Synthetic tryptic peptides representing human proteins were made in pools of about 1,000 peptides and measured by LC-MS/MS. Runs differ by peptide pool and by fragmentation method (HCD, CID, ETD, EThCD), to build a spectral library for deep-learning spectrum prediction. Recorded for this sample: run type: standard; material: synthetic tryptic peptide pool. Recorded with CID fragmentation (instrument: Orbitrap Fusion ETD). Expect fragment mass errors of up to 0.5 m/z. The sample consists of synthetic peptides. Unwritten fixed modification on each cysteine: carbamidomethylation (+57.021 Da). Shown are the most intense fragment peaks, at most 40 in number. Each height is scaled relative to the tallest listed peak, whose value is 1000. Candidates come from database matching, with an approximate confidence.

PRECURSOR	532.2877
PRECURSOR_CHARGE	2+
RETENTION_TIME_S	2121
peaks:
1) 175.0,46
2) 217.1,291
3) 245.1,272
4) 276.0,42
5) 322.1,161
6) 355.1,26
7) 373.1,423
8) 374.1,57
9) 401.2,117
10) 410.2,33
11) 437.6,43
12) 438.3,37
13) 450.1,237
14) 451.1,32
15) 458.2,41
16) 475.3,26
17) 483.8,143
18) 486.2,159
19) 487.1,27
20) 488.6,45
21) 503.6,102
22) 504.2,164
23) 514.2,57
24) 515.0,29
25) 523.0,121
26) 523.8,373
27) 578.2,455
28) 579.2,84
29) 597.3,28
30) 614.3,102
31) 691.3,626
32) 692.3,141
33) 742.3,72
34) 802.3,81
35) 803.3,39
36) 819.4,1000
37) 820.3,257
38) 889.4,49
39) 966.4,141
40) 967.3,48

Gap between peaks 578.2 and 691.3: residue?
The step is 113.1; leucine or isoleucine (L/I) has residue mass 113.1 and matches it.

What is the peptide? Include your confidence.
PFQLQQFR
P(correct): 99%

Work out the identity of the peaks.
175.0 = y1, 217.1 = a2, 245.1 = b2, 322.1 = y2, 355.1 = b3-H2O, 373.1 = b3, 374.1 = b3 M+1, 410.2 = y6++, 450.1 = y3, 451.1 = y3 M+1, 458.2 = a4, 483.8 = y7++, 486.2 = b4, 487.1 = b4 M+1, 523.0 = precursor-H2O++, 578.2 = y4, 579.2 = y4 M+1, 597.3 = b5-NH3, 614.3 = b5, 691.3 = y5, 692.3 = y5 M+1, 742.3 = b6, 802.3 = y6-NH3, 803.3 = y6-NH3 M+1, 819.4 = y6, 820.3 = y6 M+1, 889.4 = b7, 966.4 = y7, 967.3 = y7 M+1

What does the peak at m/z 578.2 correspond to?
The ion at m/z 578.2 is y4, corresponding to the last 4 residues (QQFR), charge 1+.

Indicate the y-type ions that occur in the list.
y1, y2, y3, y4, y5, y6 and y7.